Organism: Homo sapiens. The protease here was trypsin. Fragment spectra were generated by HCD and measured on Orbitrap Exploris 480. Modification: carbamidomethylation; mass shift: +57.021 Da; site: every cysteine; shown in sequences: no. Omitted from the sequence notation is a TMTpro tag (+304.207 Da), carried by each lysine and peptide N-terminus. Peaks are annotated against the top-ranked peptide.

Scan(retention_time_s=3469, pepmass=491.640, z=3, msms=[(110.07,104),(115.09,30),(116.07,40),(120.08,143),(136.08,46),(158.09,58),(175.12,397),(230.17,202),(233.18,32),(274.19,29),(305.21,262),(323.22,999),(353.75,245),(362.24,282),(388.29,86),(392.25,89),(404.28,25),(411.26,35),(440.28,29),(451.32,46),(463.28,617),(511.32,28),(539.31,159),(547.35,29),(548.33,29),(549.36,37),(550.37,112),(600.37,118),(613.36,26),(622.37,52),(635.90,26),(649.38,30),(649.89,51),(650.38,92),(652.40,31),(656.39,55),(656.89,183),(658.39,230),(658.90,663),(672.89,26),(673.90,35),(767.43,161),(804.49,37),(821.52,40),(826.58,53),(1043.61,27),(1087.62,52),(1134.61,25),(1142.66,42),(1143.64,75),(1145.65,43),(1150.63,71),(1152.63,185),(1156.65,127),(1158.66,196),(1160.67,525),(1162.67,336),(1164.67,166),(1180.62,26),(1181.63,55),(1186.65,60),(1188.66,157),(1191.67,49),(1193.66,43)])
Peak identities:
175.12,y1
274.19,y2
353.75,y3^2
821.52,y4
411.26,y4^2
392.25,b1
539.31,b2
652.40,b3
767.43,b4
600.37,b5^2
158.09,y1-NH3
804.49,y4-NH3
511.32,a2
120.08,imm F
305.21,tag ion
Candidate: SFIDKVR - 99%
Elemental formula: C55[13C]14H115N13[15N]4O17; Theoretical neutral mass: 1471.9008 Da; Specificity: one end was not made by the enzyme